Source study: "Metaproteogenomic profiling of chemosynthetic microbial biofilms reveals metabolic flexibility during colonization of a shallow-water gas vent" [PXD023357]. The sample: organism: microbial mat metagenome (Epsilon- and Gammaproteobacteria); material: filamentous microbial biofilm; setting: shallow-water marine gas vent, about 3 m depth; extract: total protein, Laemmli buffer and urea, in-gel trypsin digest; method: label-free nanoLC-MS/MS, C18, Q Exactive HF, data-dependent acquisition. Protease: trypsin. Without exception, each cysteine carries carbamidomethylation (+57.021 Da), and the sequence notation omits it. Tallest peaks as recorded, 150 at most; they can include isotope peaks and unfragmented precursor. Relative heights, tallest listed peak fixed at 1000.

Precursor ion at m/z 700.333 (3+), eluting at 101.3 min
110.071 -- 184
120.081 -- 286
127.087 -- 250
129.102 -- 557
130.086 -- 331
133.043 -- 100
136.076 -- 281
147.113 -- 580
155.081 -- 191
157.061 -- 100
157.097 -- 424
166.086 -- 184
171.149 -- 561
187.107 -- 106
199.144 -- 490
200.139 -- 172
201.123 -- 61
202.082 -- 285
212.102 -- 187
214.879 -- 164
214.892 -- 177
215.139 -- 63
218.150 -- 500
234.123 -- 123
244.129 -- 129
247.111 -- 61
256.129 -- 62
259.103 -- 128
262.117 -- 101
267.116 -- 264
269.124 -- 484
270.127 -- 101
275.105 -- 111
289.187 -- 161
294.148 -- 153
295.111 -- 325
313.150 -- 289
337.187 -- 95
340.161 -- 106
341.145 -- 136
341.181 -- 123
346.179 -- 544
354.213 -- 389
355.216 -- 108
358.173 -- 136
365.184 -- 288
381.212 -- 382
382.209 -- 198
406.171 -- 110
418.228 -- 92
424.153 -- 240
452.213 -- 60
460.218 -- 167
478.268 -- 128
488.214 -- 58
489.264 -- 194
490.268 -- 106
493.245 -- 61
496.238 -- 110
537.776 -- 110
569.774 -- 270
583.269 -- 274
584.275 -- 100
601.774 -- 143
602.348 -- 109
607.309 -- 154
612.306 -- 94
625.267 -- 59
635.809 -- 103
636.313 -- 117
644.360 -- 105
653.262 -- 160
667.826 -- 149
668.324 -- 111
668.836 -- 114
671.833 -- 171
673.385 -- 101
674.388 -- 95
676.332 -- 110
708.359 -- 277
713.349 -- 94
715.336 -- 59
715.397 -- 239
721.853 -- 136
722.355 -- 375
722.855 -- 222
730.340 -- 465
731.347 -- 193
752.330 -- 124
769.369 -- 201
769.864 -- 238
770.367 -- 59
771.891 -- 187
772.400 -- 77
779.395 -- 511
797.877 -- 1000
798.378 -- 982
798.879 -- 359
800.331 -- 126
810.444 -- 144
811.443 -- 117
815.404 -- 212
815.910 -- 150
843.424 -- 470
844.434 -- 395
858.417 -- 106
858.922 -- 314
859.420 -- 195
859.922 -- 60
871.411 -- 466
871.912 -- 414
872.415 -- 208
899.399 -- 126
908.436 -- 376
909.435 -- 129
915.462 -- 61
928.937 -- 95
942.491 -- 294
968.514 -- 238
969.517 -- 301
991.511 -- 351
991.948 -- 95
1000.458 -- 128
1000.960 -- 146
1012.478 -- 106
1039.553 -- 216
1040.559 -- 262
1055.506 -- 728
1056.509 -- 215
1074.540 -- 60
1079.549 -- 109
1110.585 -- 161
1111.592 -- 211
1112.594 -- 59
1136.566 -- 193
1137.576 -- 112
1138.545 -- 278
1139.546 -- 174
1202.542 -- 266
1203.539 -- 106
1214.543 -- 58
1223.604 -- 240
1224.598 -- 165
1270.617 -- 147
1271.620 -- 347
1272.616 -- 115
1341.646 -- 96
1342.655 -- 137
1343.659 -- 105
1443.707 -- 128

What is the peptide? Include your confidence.
VGSNFGGEQSGHVIFSDYAK
Certainty: high, 99%
Next best: n/a

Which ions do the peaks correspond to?
110.071 imm(H); 120.081 imm(F); 129.102 a2; 130.086 y1-NH3; 136.076 imm(Y); 147.113 y1; 157.097 b2; 200.139 y2-H2O; 201.123 y2-NH3; 218.150 y2; 244.129 b3; 259.103 internal-GSN; 262.117 internal-FGG; 340.161 b4-H2O; 341.145 b4-NH3; 358.173 b4; 381.212 y3; 406.171 internal-GSNF; 488.214 b5-NH3; 496.238 y4; 583.269 y5; 584.275 y5 13C; 612.306 y11^2+; 667.826 y12-NH3^2+; 668.324 y12-NH3^2+ 13C; 676.332 y12^2+; 730.340 y6; 731.347 y6 13C; 769.369 y14^2+; 769.864 y14^2+ 13C; 770.367 y14^2+ 13C2; 797.877 y15^2+; 798.378 y15^2+ 13C; 798.879 y15^2+ 13C2; 843.424 y7; 844.434 y7 13C; 871.411 y16^2+; 871.912 y16^2+ 13C; 872.415 y16^2+ 13C2; 942.491 y8; 991.948 y19-NH3^2+; 1000.458 y19^2+; 1000.960 y19^2+ 13C; 1079.549 y9; 1136.566 y10; 1137.576 y10 13C; 1223.604 y11; 1224.598 y11 13C

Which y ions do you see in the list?
y1, y2, y3, y4, y5, y6, y7, y8, y9, y10, y11, y12, y14, y15, y16 and y19.